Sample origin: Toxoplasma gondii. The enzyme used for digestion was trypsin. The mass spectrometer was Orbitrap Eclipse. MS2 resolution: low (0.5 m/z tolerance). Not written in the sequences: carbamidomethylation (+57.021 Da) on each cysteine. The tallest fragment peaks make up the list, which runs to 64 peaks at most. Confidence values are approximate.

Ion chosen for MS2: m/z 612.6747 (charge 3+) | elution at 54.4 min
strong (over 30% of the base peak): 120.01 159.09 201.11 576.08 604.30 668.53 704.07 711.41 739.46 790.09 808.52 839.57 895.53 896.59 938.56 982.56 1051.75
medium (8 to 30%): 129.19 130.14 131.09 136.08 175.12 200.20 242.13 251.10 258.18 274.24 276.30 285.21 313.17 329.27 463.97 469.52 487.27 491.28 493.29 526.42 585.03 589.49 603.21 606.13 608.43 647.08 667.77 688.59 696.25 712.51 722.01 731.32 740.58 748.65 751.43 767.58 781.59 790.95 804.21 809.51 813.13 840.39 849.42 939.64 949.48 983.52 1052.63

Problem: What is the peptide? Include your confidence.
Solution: SAVTAAGQVIVQHGLQTR, probability 99%

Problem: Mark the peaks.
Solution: 131.09 a2, 159.09 b2, 175.12 y1, 258.18 b3, 276.30 y2, 526.42 y9 2+, 576.08 y10 2+, 668.53 y12 2+, 704.07 y13 2+, 711.41 y6, 712.51 y6 13C, 739.46 y14 2+, 790.09 y15 2+, 839.57 y7 or y16 2+, 938.56 y8, 939.64 y8 13C, 1051.75 y9, 1052.63 y9 13C

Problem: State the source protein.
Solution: Uncharacterized protein (TGME49_232150, S8EZT1), residues 120 to 137.

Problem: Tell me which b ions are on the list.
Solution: b2 and b3.